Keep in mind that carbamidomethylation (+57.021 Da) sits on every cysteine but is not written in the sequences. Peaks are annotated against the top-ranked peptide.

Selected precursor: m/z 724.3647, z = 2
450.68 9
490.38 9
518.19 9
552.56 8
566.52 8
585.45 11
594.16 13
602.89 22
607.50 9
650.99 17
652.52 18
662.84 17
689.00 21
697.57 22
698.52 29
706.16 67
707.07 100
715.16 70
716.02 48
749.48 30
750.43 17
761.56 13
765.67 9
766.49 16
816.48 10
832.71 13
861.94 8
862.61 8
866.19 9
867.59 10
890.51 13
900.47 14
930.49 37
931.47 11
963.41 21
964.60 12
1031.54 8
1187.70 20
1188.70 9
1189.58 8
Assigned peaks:
566.52,y5
816.48,y7 +SY
930.49,y8 +N
1187.70,y11 +SAV
650.99,y12++ +L
518.19,b5
490.38,a5
715.16,p-H2O++
931.47,y8 isotope
1188.70,y11 isotope
Interpretation: FLSAVNSYSQFGK (weak)
Measured neutral mass: 1446.715 Da

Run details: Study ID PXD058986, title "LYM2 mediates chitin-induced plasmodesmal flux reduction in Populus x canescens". Taxon: Populus tremula x Populus alba. The sample: strain: INRA 717-1B4; material: leaf; extract: chitin bead affinity pull-down, SDS-PAGE gel slice in-gel tryptic digest. Proteins were digested with trypsin. Analysis was carried out on LTQ Orbitrap Velos. Low-resolution MS/MS; allow 0.5 m/z on fragment masses.